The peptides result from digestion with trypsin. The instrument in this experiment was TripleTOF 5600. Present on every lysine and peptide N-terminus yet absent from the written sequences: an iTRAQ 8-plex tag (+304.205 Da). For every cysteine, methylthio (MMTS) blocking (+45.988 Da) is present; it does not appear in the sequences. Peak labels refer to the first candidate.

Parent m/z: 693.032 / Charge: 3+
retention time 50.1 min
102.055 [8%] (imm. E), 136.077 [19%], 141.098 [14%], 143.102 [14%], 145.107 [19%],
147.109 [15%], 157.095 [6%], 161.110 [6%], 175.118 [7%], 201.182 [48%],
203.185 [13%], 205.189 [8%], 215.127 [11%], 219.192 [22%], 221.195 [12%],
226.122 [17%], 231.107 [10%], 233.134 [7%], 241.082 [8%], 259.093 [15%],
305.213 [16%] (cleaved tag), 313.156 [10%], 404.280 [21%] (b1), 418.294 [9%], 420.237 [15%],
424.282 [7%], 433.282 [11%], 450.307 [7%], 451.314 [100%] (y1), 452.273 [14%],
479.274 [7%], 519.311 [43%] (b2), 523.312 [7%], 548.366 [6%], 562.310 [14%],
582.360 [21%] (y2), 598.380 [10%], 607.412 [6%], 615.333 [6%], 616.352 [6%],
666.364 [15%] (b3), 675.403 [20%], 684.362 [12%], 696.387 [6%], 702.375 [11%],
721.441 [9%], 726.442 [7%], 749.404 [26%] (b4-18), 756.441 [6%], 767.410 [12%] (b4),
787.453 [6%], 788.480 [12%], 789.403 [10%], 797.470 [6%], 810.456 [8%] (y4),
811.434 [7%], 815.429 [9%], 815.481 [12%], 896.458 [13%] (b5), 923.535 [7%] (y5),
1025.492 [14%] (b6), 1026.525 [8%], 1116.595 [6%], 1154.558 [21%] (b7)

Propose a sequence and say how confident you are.
VDFTEEEINNMK
Assignment confidence: very high, 99%

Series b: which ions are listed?
b1, b2, b3, b4, b5, b6 and b7.

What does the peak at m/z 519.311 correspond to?
The ion at m/z 519.311 is b2, corresponding to the first 2 residues (VD), charge 1+.

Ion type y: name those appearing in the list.
y1, y2, y4 and y5.

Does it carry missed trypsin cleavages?
Count: 0.